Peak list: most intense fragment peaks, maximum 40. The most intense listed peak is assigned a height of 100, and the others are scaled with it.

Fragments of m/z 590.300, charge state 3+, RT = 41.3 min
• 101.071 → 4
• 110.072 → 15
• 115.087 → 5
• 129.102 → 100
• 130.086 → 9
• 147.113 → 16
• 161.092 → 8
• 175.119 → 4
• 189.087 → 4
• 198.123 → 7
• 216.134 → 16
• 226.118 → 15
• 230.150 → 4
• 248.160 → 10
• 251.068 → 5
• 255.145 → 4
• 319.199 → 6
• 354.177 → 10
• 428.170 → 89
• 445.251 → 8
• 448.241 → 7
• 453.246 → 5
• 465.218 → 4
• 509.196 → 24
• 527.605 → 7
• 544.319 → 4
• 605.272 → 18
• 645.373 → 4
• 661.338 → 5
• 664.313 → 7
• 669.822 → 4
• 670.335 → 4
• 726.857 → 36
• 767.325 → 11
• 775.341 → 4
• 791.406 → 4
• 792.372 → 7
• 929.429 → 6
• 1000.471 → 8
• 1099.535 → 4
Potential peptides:
- TSKPQQVAHQTDEATK (firm, 99%)
Chemical formula: C73H121N23O28
Calculated mass: 1767.8751 Da
Share of listed intensity explained: 57%
Bonds covered: 11 of 15
Measured neutral mass: 1767.878 Da
Residues the ladder does not order: T1-S2, P4-Q6, T11-D12
Peak labels: 147.113 y1 +K, 248.160 y2 +T, 319.199 y3 +A, 448.241 y4 +E, 664.313 y6 +TD, 792.372 y7 +Q, 929.429 y8 +H, 465.218 y8 2+, 1000.471 y9 +A, 1099.535 y10 +V, 726.857 y13 2+ +PQQ, 527.605 y14 3+ +K, 189.087 b2 +TS, 129.102 y1-H2O, 130.086 y1-NH3, 230.150 y2-H2O, 775.341 y7-NH3, 669.822 y12-NH3 2+, 161.092 a2, 354.177 internal-PQQ, 453.246 internal-PQQV, 661.338 internal-PQQVAH, 101.071 immonium Q, 110.072 immonium H

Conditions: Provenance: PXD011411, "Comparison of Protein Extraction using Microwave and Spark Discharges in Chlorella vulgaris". This sample is of Chlorella vulgaris origin. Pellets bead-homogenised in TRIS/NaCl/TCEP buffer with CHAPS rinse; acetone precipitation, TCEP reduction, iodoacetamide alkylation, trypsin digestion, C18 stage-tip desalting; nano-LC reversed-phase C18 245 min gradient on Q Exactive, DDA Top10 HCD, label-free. Digestion: trypsin. The fragmentation method was HCD, and the measurements were made on Q Exactive.